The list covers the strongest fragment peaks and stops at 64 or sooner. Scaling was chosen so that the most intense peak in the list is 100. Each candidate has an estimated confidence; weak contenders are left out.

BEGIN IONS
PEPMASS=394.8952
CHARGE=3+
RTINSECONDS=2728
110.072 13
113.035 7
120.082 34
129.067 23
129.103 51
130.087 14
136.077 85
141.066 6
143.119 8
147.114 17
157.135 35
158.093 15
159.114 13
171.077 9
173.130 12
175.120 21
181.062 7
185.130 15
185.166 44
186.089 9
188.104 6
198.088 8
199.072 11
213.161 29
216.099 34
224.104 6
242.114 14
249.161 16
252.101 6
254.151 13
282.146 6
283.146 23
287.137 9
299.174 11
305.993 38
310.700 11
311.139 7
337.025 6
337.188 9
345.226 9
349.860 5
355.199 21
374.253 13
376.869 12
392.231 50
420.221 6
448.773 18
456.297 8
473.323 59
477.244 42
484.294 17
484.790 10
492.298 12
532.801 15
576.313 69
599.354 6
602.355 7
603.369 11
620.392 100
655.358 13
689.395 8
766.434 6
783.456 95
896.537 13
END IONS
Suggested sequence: TNALYFVRAK, 0.99
Mods: none | Formula: C55H87N15O14 | Calculated mass: 1181.6557 Da | Precursor error: +6.8 ppm | Neutral mass: 1181.664 Da | Residues whose order the peaks leave open: T1-N2, R8-A9
Marked peaks: 620.39 = y5, 783.46 = y6, 136.08 = imm(Y), 473.32 = y4, 129.10 = y1-18, 392.23 = y6^2, 157.14 = int. AL-28, 120.08 = imm(F), 216.10 = b2, 283.15 = int. YF-28, 448.77 = y7^2, 484.29 = y8^2, 147.11 = y1, 532.80 = y9-17^2, 185.13 = int. AL, 158.09 = int. NA-28, 130.09 = y1-17, 374.25 = y3, 896.54 = y7, 310.70 = y5^2, 199.07 = b2-17, 603.37 = y5-17, 299.17 = int. NAL, 287.14 = b3, 186.09 = int. NA, 198.09 = b2-18, 456.30 = y4-17, 311.14 = int. YF, 766.43 = y6-17, 188.10 = a2

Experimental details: The sample analysed here came from Homo sapiens. The sample was digested using trypsin. Fragmentation: HCD.